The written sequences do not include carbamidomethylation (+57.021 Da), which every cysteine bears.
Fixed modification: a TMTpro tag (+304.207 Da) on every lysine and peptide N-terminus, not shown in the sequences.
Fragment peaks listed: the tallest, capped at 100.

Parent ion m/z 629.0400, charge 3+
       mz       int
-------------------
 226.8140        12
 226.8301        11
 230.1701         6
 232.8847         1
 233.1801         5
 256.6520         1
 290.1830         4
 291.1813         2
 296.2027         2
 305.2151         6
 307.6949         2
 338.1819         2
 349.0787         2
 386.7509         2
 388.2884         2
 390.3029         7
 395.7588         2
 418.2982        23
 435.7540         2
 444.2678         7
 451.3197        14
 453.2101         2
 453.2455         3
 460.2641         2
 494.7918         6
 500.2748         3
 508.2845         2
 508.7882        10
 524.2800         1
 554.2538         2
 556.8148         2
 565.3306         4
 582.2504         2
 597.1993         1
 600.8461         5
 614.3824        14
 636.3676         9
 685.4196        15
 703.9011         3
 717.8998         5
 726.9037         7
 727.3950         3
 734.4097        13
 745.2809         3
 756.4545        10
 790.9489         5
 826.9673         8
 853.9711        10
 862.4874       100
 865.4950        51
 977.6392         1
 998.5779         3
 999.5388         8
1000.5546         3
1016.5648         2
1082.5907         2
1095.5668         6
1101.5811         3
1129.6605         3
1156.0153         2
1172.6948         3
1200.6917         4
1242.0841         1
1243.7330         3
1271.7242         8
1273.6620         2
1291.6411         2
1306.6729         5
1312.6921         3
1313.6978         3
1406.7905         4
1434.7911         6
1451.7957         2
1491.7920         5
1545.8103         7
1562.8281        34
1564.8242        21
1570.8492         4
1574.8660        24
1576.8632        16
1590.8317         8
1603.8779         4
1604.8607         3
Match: LPTRDELAAYK
P(correct): 0.99
Modifications: only the fixed ones
Formula: C73[13C]14H143N17[15N]4O24
Calculated monoisotopic mass: 1884.0966 Da
Intensity explained: 32%
Bonds covered: 8 of 10
Observed mass: 1884.098 Da
Residues whose order the peaks leave open: P2-R4
Assignments:
m/z 305.2151: intact tag
m/z 307.6949: y2 2+
m/z 386.7509: b4 2+
m/z 390.3029: a1
m/z 418.2982: b1
m/z 435.7540: b5-NH3 2+
m/z 444.2678: b5 2+
m/z 451.3197: y1
m/z 500.2748: b6-NH3 2+
m/z 508.7882: b6 2+
m/z 556.8148: b7-NH3 2+
m/z 565.3306: b7 2+
m/z 600.8461: b8 2+
m/z 614.3824: y2
m/z 636.3676: b9 2+
m/z 685.4196: y3
m/z 717.8998: b10 2+
m/z 734.4097: y10 2+
m/z 756.4545: y4
m/z 998.5779: y6
m/z 999.5388: b6-NH3
m/z 1016.5648: b6
m/z 1129.6605: b7
m/z 1172.6948: a8
m/z 1200.6917: b8
m/z 1243.7330: a9
m/z 1271.7242: b9
m/z 1406.7905: a10
m/z 1434.7911: b10

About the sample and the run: Proteins were subjected to digestion with trypsin. The measurements were made on Orbitrap Fusion Lumos.